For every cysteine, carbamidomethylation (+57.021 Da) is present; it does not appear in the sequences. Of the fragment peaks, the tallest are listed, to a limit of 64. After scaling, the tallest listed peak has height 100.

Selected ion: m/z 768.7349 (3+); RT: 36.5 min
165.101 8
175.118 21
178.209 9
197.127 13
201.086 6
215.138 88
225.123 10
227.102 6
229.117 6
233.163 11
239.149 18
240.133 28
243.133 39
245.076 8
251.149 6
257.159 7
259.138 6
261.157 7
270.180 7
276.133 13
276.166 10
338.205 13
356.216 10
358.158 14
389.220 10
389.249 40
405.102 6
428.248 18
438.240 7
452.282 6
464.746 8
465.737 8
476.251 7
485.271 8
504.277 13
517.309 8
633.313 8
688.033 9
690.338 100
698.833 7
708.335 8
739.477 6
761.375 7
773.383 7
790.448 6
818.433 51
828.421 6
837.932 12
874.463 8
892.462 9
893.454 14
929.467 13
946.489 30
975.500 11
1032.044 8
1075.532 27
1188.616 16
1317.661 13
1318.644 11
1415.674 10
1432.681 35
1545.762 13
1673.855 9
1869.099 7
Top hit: EILFQKIDELEQKGEDITR (99%)
Mods: none
Calculated mass: 2303.2009 Da
Error: -7.8 ppm
Intensity explained: 74%
Bond coverage: 16 of 18
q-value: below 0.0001
Organism: Flavobacterium johnsoniae
Measured neutral mass: 2303.183 Da
Order not fixed by the main ion series: E1-I2, F4-Q5
Fragment ions: 175.118 = y1, 215.138 = a2, 225.123 = b2-H2O, 229.117 = int. ID, 233.163 = int. LF-CO, 243.133 = b2, 245.076 = int. DE, 257.159 = int. QK, 259.138 = y2-NH3, 261.157 = int. LF, 276.133 = int. FQ, 276.166 = y2, 338.205 = b3-H2O, 356.216 = b3, 358.158 = int. IDE, 389.249 = y3, 428.248 = b7-NH3^2, 464.746 = y8-H2O^2, 485.271 = b4-H2O, 504.277 = y4, 517.309 = int. LFQK, 633.313 = y5, 688.033 = y17^3, 690.338 = y6, 708.335 = y12-NH3^2, 773.383 = y13^2, 818.433 = y7, 828.421 = y14-H2O^2, 892.462 = b15-NH3^2, 929.467 = y8-NH3, 946.489 = y8, 1075.532 = y9, 1188.616 = y10, 1317.661 = y11, 1432.681 = y12, 1545.762 = y13, 1673.855 = y14

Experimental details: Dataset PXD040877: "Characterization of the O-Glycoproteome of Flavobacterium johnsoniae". The sample was prepared from Flavobacterium johnsoniae UW101. Sample details: strain: UW101; material: soluble fraction; extract: SDS-PAGE gel bands, trypsin digest. The proteins were cleaved with trypsin. Instrument = Orbitrap Fusion Lumos.